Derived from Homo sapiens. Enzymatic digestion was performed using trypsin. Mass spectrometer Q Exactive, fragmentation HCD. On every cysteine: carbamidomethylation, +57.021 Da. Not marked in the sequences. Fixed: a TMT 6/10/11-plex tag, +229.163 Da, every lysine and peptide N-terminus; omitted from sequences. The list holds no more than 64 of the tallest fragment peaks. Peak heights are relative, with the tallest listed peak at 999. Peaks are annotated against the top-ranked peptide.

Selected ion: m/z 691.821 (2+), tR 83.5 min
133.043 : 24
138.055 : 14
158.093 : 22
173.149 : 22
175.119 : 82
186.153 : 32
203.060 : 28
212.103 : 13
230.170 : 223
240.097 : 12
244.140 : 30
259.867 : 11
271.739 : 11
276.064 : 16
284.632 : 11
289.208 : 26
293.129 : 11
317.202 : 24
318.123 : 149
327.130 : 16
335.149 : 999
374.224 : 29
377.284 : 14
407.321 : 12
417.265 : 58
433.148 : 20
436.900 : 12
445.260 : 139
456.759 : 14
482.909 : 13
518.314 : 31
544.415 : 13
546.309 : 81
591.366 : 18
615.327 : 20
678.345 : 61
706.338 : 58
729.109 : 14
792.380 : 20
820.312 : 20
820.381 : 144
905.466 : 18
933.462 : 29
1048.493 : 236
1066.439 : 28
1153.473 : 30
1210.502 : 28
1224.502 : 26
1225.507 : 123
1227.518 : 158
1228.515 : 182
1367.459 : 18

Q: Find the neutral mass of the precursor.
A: That works out to 1381.627 Da: (m/z − 1.00728) × 2.

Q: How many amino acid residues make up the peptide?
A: The peptide is 10 residues long.

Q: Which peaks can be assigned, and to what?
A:
* 133.043 = imm. C(cam)
* 158.093 = y_1-NH3
* 175.119 = y_1
* 230.170 = cleaved tag
* 276.064 = internal DC
* 289.208 = a_1
* 317.202 = b_1
* 318.123 = y_2-NH3
* 335.149 = y_2
* 374.224 = b_2
* 417.265 = a_3
* 433.148 = y_3-NH3
* 445.260 = b_3
* 518.314 = a_4
* 546.309 = b_4
* 678.345 = a_5
* 706.338 = b_5
* 820.312 = y_6-NH3
* 820.381 = b_6
* 905.466 = a_7
* 933.462 = b_7
* 1048.493 = b_8
* 1066.439 = y_9

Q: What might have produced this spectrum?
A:
1. SGATCNLDCR, 99%